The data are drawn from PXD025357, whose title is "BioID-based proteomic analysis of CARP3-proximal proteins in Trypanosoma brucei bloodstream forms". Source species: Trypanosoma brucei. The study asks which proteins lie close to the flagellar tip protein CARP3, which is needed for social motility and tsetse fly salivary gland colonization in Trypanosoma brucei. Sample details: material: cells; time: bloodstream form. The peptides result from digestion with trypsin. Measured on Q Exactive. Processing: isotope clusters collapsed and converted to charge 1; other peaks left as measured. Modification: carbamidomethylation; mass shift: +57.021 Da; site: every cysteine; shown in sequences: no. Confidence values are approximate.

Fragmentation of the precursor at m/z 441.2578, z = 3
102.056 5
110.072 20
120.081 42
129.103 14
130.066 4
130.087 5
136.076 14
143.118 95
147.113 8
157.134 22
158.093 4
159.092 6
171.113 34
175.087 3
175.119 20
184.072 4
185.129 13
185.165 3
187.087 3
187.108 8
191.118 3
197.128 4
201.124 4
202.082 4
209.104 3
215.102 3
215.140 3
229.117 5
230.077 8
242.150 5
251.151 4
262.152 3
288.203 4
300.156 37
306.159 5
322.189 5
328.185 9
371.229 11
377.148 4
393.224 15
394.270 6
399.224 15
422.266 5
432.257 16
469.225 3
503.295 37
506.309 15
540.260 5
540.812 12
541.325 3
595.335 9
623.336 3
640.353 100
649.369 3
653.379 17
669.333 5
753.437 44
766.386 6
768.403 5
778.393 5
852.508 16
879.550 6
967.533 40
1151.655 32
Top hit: AVALDVIHAAVSR (99%)
Modified residues: none; Chemical formula: C58H100N18O17; Theoretical neutral mass: 1320.7514 Da; Share of listed intensity explained: 71%; Bonds covered: 10 of 12; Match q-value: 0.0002; From protein: Protein kinase domain-containing protein (Tb10.70.6740, Q38CA8); Taxon: Trypanosoma brucei; Stretches of unproven order: A1-V2, A10-V11
Peak annotations: 110.072 (imm(H)), 143.118 (a2), 157.134 (AL-CO internal), 158.093 (y1-NH3), 171.113 (b2), 175.119 (y1), 185.129 (AL internal), 187.108 (VS internal), 201.124 (LD-CO internal), 209.104 (HA internal), 215.102 (DV internal), 229.117 (LD internal), 242.150 (b3), 251.151 (IH internal), 262.152 (y2), 300.156 (ALD internal), 322.189 (IHA internal), 328.185 (LDV internal), 393.224 (IHAA internal), 399.224 (VALD internal), 432.257 (y4), 503.295 (y5), 540.812 (y10^2), 640.353 (y6), 753.437 (y7), 852.508 (y8), 967.533 (y9), 1151.655 (y11)